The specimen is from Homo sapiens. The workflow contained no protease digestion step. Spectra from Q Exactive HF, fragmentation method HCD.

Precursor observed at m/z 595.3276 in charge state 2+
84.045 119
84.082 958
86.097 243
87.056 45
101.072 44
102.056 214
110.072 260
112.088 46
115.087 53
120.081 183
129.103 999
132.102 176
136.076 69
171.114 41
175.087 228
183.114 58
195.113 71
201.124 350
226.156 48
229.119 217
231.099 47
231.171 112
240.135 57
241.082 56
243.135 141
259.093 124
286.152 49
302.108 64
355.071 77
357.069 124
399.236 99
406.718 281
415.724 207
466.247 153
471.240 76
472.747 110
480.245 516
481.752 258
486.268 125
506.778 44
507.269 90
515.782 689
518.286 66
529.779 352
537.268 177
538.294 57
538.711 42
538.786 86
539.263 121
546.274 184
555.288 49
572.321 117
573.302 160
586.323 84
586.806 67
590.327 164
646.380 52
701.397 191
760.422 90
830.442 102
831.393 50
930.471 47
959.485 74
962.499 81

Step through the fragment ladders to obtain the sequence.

The precursor ion at m/z 595.3276 carries charge 2+, so its neutral mass is 1188.641 Da.

b ladder from the N-terminus, baseline proton = 1.007:
b2 286.152: +285.145 = possibly E + R, or V + W (order not shown)
b3 399.236: +113.084 = L/I
b4 486.268: +87.032 = S
b5 573.302: +87.034 = S
b6 701.397: +128.095 = K
b7 830.442: +129.045 = E
b8 959.485: +129.043 = E
Difference between MH+ less water and the last b ion: 212.15 = possibly L/I + V (order not shown)

Sequence with mass gaps: <285.145>LSSKEE<212.15>. I and L are not distinguished.

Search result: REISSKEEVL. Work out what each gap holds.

285.145 Da is RE, whose residues add up to 285.144.
212.15 Da is VL, whose residues add up to 212.152.
Whole peptide: calculated 1188.635 Da, measured 1188.641.

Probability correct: 0.99
Fragment ions:
* 84.045 = E-H2O immonium
* 84.082 = K-NH3 immonium
* 86.097 = L/I immonium
* 102.056 = E immonium
* 112.088 = R-NH3 immonium
* 132.102 = y1
* 231.171 = y2
* 286.152 = b2
* 399.236 = b3
* 406.718 = b7-H2O++
* 415.724 = b7++
* 480.245 = b8++
* 486.268 = b4
* 529.779 = b9++
* 555.288 = b5-H2O
* 573.302 = b5
* 586.323 = precursor-H2O++
* 701.397 = b6
* 830.442 = b7
* 959.485 = b8